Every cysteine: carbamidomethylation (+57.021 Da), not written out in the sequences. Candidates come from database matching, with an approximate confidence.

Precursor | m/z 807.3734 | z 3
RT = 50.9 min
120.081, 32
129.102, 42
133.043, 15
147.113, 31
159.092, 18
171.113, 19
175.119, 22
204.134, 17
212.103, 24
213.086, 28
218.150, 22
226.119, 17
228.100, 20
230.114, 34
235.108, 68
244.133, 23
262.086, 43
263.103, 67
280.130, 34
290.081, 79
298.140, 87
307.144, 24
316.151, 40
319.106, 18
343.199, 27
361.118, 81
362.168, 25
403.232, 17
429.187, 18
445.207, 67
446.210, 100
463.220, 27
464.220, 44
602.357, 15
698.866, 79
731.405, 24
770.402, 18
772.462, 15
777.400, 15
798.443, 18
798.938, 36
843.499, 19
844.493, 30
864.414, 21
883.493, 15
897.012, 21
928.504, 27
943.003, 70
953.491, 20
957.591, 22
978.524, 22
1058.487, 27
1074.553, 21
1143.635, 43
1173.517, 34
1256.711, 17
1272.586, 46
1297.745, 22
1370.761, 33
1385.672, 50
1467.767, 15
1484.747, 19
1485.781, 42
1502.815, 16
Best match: CEAFGWNAVIVDGHSVEELCK
Assignment confidence: confident
PTMs: only the fixed ones
Molecular formula: C105H158N28O34S2
Calculated mass: 2419.0937 Da
Precursor error: +1.9 ppm
Backbone bonds with an ion: 10 of 20
From protein: Transketolase (TKT, Q6B855)
Protein positions: 206-226
Residues whose order the peaks leave open: C1-E2, F4-A8, G13-H14, S15-L19
Peak annotations: F immonium (120.081) | y1-H2O (129.102) | a1 (133.043) | y1 (147.113) | W immonium (159.092) | a2 (262.086) | b2 (290.081) | internal SVE-H2O (298.140) | y2 (307.144) | internal SVE (316.151) | b3 (361.118) | internal GWNA (429.187) | y7 (864.414) | y9 (1058.487) | y10 (1173.517) | y11 (1272.586) | y12 (1385.672) | y13 (1484.747)

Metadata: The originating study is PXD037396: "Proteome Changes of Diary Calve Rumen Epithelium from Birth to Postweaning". The material is from Bos taurus. Experimental condition: strain: Holstein; material: rumen epithelium. Peptides were produced with trypsin as the protease. Instrument used: Q Exactive HF. Fragmentation used: HCD.